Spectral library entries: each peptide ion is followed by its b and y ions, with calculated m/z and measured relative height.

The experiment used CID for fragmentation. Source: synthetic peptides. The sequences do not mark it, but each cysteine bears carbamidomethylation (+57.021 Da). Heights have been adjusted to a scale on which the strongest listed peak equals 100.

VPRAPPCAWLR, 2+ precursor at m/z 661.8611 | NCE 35
288.203 2 y(2)
309.690 4 b(6)^2
353.230 24 b(3)
389.705 2 b(7)^2
401.705 4 y(6)^2
424.267 15 b(4)
425.224 5 b(8)^2
450.231 15 y(7)^2
474.282 4 y(3)
518.263 11 b(9)^2
521.319 2 b(5)
545.319 7 y(4)
563.801 53 y(9)^2
574.805 5 b(10)^2
612.327 33 y(10)^2
618.372 9 b(6)
705.350 2 y(5)
778.403 5 b(7)
802.403 11 y(6)
849.440 24 b(8)
899.456 100 y(7)
970.493 82 y(8)
1035.519 20 b(9)
1148.603 29 b(10)

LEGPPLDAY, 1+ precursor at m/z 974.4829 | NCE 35
397.208 3 b(4)
494.261 7 b(5)
578.282 11 y(5)
607.345 20 b(6)
675.335 77 y(6)
722.372 41 b(7)
732.356 100 y(7)
793.409 60 b(8)
861.399 3 y(8)

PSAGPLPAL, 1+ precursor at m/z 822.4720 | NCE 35
256.129 1 b(3)
300.192 46 y(3)
313.151 5 b(4)
410.203 3 b(5)
413.276 2 y(4)
510.329 15 y(5)
523.287 100 b(6)
567.350 20 y(6)
620.340 13 b(7)
638.387 28 y(7)
691.377 73 b(8)
725.419 8 y(8)

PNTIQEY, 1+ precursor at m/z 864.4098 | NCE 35
313.151 15 b(3)
426.235 16 b(4)
439.182 16 y(3)
552.266 3 y(4)
554.293 26 b(5)
653.314 5 y(5)
683.336 100 b(6)

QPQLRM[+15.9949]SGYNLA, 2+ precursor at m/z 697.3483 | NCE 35
467.261 2 b(4)
537.267 1 y(5)
539.261 4 b(9)^2
596.282 20 b(10)^2
623.362 2 b(5)
624.299 3 y(6)
633.319 9 y(11)^2
652.824 100 b(11)^2
770.398 2 b(6)
771.334 2 y(7)
857.430 4 b(7)
914.451 3 b(8)
927.435 3 y(8)
1040.519 2 y(9)
1077.515 7 b(9)
1191.557 1 b(10)

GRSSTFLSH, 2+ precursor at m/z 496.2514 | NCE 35
156.077 46 y(1)
194.601 2 b(4)^2
214.130 2 b(2)
243.109 32 y(2)
356.193 9 y(3)
388.194 2 b(4)
418.717 4 b(8)^2
467.741 1 y(8)^2
489.242 5 b(5)
503.261 2 y(4)
604.309 1 y(5)
636.310 16 b(6)
691.341 2 y(6)
749.394 80 b(7)
778.373 5 y(7)
836.426 100 b(8)

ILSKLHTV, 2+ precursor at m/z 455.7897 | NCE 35
219.134 11 y(2)
227.175 31 b(2)
314.207 3 b(3)
342.706 14 y(6)^2
346.726 2 b(6)^2
356.193 4 y(3)
397.250 33 b(7)^2
399.248 21 y(7)^2
442.302 1 b(4)
469.277 3 y(4)
555.386 2 b(5)
597.372 5 y(5)
684.404 100 y(6)
692.445 16 b(6)
797.488 10 y(7)

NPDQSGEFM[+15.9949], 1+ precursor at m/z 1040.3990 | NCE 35
313.122 8 y(2)
442.164 2 y(3)
455.188 14 b(4)
499.186 7 y(4)
542.221 15 b(5)
586.218 22 y(5)
599.242 7 b(6)
714.276 51 y(6)
728.285 62 b(7)
829.303 24 y(7)
875.353 100 b(8)
926.356 86 y(8)

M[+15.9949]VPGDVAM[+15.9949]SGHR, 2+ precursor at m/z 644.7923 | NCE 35
247.111 6 b(2)
369.199 2 y(3)
456.231 2 y(4)
516.212 4 b(5)
521.740 100 y(10)^2
571.275 2 y(11)^2
603.267 4 y(5)
615.281 3 b(6)
674.304 5 y(6)
773.372 7 y(7)
833.353 1 b(8)
888.399 1 y(8)
945.421 2 y(9)
1042.474 47 y(10)
1114.466 1 b(11)

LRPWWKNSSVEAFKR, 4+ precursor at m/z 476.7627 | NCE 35
174.445 2 y(4)^3
175.119 16 y(1)
217.459 5 y(5)^3
225.645 8 y(3)^2
250.482 2 y(6)^3
261.163 51 y(4)^2
270.192 32 b(2)
277.166 4 b(4)^2
279.492 2 y(7)^3
303.214 19 y(2)
308.503 2 y(8)^3
325.685 11 y(5)^2
327.852 2 b(7)^3
346.517 3 y(9)^3
356.863 36 b(8)^3
367.245 3 b(3)
370.206 14 b(5)^2
375.219 13 y(6)^2
385.873 8 b(9)^3
389.216 16 y(10)^3
418.735 34 y(7)^2
434.253 23 b(6)^2
450.282 43 y(3)
451.242 18 y(11)^3
462.251 29 y(8)^2
491.275 12 b(7)^2
513.269 4 y(12)^3
519.272 100 y(9)^2
521.319 63 y(4)
534.791 7 b(8)^2
545.619 31 y(13)^3
553.325 28 b(4)
577.311 5 b(14)^3
578.307 23 b(9)^2
583.320 50 y(10)^2
597.653 9 y(14)^3
627.841 21 b(10)^2
650.362 48 y(5)
676.359 12 y(11)^2
692.362 25 b(11)^2
727.881 4 b(12)^2
739.404 59 b(5)
749.430 10 y(6)
769.399 3 y(12)^2
801.415 2 b(13)^2
836.462 8 y(7)
867.499 10 b(6)
923.495 3 y(8)
1037.537 1 y(9)

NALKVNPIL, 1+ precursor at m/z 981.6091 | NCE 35
299.171 11 b(3)
342.239 8 y(3)
427.266 12 b(4)
456.282 5 y(4)
526.335 57 b(5)
640.378 100 b(6)
683.445 23 y(6)
737.430 11 b(7)
796.529 17 y(7)
850.515 57 b(8)
867.566 4 y(8)

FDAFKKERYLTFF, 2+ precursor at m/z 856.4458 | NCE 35
263.103 10 b(2)
313.155 4 y(2)
334.140 11 b(3)
414.202 2 y(3)
481.208 4 b(4)
511.775 2 b(8)^2
527.286 2 y(4)
552.298 2 y(8)^2
593.306 3 b(9)^2
609.303 5 b(5)
616.345 5 y(9)^2
649.848 19 b(10)^2
690.350 11 y(5)
700.372 44 b(11)^2
725.398 65 y(11)^2
737.398 6 b(6)
773.906 100 b(12)^2
782.912 18 y(12)^2
846.451 19 y(6)
866.441 2 b(7)
975.493 22 y(7)
1022.542 4 b(8)
1103.588 35 y(8)
1185.605 3 b(9)
1231.683 7 y(9)
1298.689 12 b(10)
1378.752 1 y(10)
1399.737 3 b(11)
1449.789 7 y(11)

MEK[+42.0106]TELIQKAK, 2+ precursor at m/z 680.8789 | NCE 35
218.150 6 y(2)
261.090 5 b(2)
346.245 11 y(3)
431.196 40 b(3)
465.785 1 y(8)^2
474.303 26 y(4)
532.244 9 b(4)
550.837 100 y(9)^2
572.308 3 b(9)^2
587.388 28 y(5)
607.826 3 b(10)^2
615.359 26 y(10)^2
661.286 6 b(5)
700.472 30 y(6)
774.370 14 b(6)
829.514 40 y(7)
887.454 17 b(7)
930.562 85 y(8)
1015.513 10 b(8)
1100.667 27 y(9)
1143.608 5 b(9)
1214.645 25 b(10)
1229.710 5 y(10)